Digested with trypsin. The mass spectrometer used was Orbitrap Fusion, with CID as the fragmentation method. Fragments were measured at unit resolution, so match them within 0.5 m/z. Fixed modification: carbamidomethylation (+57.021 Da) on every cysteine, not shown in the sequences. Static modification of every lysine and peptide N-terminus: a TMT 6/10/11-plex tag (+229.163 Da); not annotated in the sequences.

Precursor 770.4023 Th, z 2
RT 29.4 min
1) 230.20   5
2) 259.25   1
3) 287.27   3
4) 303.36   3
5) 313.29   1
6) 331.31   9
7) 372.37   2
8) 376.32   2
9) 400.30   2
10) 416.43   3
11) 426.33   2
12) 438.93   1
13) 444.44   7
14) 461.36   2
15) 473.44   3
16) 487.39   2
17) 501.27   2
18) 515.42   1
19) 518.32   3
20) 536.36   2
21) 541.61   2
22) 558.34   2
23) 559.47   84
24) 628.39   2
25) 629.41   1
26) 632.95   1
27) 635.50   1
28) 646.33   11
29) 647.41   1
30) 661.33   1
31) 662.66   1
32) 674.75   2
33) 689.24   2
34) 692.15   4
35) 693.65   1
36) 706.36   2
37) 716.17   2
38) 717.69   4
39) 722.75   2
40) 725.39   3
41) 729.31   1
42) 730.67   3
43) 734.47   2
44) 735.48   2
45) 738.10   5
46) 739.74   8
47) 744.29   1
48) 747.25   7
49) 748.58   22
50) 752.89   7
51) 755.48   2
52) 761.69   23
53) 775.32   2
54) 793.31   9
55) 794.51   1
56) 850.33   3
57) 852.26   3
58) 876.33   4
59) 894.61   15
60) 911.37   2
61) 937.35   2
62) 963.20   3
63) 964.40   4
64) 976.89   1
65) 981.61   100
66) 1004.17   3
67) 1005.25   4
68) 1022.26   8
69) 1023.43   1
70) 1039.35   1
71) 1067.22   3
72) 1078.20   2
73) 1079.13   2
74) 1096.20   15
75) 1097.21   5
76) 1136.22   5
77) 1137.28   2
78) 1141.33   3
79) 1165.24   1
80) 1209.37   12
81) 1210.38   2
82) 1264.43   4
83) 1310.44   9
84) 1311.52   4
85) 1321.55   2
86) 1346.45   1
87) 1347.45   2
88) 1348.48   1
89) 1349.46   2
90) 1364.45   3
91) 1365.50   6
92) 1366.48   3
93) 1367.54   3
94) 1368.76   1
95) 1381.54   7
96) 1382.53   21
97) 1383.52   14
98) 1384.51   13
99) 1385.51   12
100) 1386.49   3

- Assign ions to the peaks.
  y4: 518.32
y6: 747.25
y8: 981.61
y9: 1096.20
y10: 1209.37
b1: 331.31
b2: 444.44
b3: 559.47
b5: 793.31
b7: 1022.26
b9: 1264.43
b10: 1365.50
y4-NH3: 501.27
y8-NH3: 964.40
a1: 303.36
a2: 416.43
y5 or b4: 646.33
b6 or y7: 894.61
prec-H2O++: 761.69
b5 13C: 794.51
b7 13C: 1023.43
y9 13C: 1097.21
y10 13C: 1210.38
b10 13C: 1366.48

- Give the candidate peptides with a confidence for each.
  TIDSFTQNQTR [almost certain]

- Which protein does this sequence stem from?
  Kinase D-interacting substrate of 220 kDa (KIDINS220, Q9ULH0), residues 758 to 768.

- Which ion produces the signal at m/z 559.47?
  Assignment for m/z 559.47: b3, i.e. the first 3 residues (TID), charge 1+.